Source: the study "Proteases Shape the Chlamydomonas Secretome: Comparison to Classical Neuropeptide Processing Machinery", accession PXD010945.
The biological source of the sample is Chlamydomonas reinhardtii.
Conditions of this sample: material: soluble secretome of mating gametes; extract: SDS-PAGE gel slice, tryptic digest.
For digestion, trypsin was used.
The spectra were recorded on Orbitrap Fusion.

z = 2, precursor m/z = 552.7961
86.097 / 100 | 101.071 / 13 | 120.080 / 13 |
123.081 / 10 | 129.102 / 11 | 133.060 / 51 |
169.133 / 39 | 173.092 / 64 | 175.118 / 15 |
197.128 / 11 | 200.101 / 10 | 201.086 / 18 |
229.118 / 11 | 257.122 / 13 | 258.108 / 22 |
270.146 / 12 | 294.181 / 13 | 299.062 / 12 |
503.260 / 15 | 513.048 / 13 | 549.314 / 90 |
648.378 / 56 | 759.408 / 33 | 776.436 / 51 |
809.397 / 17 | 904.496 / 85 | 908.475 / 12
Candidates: {"AEGAQVGIGFR": 0.99}
PTMs: none
Formula: C48H77N15O15
Calculated mass: 1103.5724 Da
Explained intensity: 72%
Source protein: BTB domain-containing protein (CHLRE_02g101150v5, A0A2K3E2C5)
Fragment ions: imm. L/I 86.097, imm. Q 101.071, imm. F 120.080, a2 173.092, y1 175.118, internal AQ 200.101, b2 201.086, internal GAQ 257.122, b3 258.108, y5 549.314, y6 648.378, y7-NH3 759.408, y7 776.436, y9 904.496